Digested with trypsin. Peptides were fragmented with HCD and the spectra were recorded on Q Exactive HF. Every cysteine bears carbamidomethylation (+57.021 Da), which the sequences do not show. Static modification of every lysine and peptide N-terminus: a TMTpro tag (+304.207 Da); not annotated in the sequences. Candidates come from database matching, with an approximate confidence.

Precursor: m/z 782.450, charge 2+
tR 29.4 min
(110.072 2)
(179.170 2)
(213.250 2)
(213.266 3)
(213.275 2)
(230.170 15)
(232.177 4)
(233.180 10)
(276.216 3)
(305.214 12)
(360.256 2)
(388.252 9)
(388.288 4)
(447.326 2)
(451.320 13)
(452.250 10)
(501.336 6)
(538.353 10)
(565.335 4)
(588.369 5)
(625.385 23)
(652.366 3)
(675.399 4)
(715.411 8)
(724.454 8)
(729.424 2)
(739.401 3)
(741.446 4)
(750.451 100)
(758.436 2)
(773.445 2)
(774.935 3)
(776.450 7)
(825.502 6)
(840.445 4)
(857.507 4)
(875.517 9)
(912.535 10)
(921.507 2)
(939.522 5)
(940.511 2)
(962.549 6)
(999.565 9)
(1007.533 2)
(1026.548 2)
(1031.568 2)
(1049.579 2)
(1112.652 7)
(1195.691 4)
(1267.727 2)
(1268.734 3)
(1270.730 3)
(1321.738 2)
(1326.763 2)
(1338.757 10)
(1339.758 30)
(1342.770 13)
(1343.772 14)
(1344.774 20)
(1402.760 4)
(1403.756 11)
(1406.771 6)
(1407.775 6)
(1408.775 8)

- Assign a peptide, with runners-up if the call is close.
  {"M(+15.99)LSSTVSSK": "99%"}

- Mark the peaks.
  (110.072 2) [n/a]
(179.170 2) [n/a]
(213.250 2) [n/a]
(213.266 3) [n/a]
(213.275 2) [n/a]
(230.170 15) [n/a]
(232.177 4) [n/a]
(233.180 10) [n/a]
(276.216 3) [n/a]
(305.214 12) [cleaved tag]
(360.256 2) [n/a]
(388.252 9) [n/a]
(388.288 4) [n/a]
(447.326 2) [n/a]
(451.320 13) [y1]
(452.250 10) [b1]
(501.336 6) [b2-CH4SO]
(538.353 10) [y2]
(565.335 4) [b2]
(588.369 5) [b3-CH4SO]
(625.385 23) [y3]
(652.366 3) [b3]
(675.399 4) [b4-CH4SO]
(715.411 8) [n/a]
(724.454 8) [y4]
(729.424 2) [n/a]
(739.401 3) [b4]
(741.446 4) [n/a]
(750.451 100) [prec-CH4SO++]
(758.436 2) [n/a]
(773.445 2) [prec-H2O++]
(774.935 3) [n/a]
(776.450 7) [b5-CH4SO]
(825.502 6) [y5]
(840.445 4) [b5]
(857.507 4) [n/a]
(875.517 9) [b6-CH4SO]
(912.535 10) [y6]
(921.507 2) [b6-H2O]
(939.522 5) [b6]
(940.511 2) [n/a]
(962.549 6) [b7-CH4SO]
(999.565 9) [y7]
(1007.533 2) [n/a]
(1026.548 2) [b7]
(1031.568 2) [n/a]
(1049.579 2) [b8-CH4SO]
(1112.652 7) [y8]
(1195.691 4) [n/a]
(1267.727 2) [n/a]
(1268.734 3) [n/a]
(1270.730 3) [n/a]
(1321.738 2) [n/a]
(1326.763 2) [n/a]
(1338.757 10) [n/a]
(1339.758 30) [n/a]
(1342.770 13) [n/a]
(1343.772 14) [n/a]
(1344.774 20) [n/a]
(1402.760 4) [n/a]
(1403.756 11) [n/a]
(1406.771 6) [n/a]
(1407.775 6) [n/a]
(1408.775 8) [n/a]